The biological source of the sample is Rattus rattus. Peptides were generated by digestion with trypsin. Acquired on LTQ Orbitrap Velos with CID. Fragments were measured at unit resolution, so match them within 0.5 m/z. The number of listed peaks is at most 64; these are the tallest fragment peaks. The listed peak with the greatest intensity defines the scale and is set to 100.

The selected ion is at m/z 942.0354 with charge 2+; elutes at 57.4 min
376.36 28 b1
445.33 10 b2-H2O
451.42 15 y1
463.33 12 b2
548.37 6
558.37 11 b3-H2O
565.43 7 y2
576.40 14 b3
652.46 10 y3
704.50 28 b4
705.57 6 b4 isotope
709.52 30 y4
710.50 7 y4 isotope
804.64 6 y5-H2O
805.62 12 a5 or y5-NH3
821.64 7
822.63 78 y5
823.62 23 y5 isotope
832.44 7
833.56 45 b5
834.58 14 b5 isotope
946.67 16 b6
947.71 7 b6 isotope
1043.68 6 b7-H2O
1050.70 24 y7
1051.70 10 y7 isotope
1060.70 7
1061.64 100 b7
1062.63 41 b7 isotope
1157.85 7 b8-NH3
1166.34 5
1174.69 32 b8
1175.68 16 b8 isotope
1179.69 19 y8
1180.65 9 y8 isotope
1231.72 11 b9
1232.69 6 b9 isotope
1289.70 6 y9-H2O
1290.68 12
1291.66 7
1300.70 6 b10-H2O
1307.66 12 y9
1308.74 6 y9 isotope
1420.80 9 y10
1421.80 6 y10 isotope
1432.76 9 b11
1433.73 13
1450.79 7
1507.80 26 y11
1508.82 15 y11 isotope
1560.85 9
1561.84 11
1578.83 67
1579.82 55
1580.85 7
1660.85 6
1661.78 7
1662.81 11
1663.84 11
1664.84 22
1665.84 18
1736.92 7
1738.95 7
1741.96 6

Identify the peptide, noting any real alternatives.
1. (itraq8)-ASLQELDLGSNK(itraq8) - firm